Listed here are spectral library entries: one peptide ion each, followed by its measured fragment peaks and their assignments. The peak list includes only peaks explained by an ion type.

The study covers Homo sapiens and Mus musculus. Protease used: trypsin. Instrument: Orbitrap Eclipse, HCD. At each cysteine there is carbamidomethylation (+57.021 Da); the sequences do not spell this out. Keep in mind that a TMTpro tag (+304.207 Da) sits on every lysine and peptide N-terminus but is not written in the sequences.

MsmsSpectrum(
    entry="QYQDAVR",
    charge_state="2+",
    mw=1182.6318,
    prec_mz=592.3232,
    mz_array=[136.0756,143.1179,158.0924,159.0765,171.1128,175.1189,187.0714,244.0928,257.1608,274.1873,286.1397,292.1293,305.2146,315.1303,328.1982,345.2247,405.2786,407.1563,414.1993,433.2734,442.2413,443.2245,460.2519,478.1937,568.3419,571.2830,579.3102,588.3088,596.3367,696.3986,724.3950,734.3467,751.3732,822.3975,839.4213,882.4641,910.4570],
    intensity_array=[13,6,16,3,5,76,4,8,10,7,3,10,12,4,7,100,7,14,2,34,2,6,10,6,8,5,4,3,16,2,6,5,13,4,33,4,16],
    ion=["Y immonium","int AV-CO","y1-NH3","int DA-CO","int AV","y1","int DA","int QD","y2-NH3","y2","int DAV","int YQ","whole tag","int QDA","y3-NH3","y3","a1","int YQD","int QDAV","b1","y4-H2O","y4-NH3","y4","int YQDA","a2","y5-NH3","b2-NH3","y5","b2","a3","b3","y6-NH3","y6","b4-NH3","b4","a5","b5"]
)
Chance of being right: 99%